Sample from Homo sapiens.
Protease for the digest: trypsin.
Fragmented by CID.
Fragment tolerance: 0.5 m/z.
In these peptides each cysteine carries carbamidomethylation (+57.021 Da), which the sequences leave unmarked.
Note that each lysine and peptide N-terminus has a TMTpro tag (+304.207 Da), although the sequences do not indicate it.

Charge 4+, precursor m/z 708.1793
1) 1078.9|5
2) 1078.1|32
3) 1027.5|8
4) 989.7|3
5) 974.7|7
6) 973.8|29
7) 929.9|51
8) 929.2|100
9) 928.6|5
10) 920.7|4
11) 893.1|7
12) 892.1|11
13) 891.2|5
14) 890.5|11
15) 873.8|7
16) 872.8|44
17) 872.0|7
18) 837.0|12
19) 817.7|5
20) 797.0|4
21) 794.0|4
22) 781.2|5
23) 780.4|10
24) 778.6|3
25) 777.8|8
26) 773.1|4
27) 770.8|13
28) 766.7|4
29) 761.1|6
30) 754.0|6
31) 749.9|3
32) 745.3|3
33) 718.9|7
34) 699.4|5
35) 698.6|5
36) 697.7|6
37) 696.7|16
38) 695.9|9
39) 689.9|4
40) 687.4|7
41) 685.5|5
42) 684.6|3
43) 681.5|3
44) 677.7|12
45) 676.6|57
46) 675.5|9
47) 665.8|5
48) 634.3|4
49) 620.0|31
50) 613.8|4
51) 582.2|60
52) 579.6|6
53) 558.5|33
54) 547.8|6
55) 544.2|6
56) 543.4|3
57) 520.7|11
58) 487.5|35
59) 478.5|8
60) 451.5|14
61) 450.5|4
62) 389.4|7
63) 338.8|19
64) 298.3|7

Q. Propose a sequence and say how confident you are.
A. {"DKLEPEAPALALPVTPQK": "99%"}

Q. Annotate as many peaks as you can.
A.
338.8 → y3++
451.5 → y1
487.5 → y6++
676.6 → y3
677.7 → y3 isotope
696.7 → b7++
777.8 → y4
778.6 → y4 isotope
780.4 → b9++
837.0 → b10++
872.8 → b11++
929.2 → b12++
973.8 → y6
974.7 → y6 isotope
989.7 → y16++
1027.5 → b14++
1078.1 → b15++

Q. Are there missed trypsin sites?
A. Total missed: 1 (after K2).

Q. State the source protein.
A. RNA polymerase II-associated protein 1 (RPAP1, Q9BWH6), residues 307 to 324.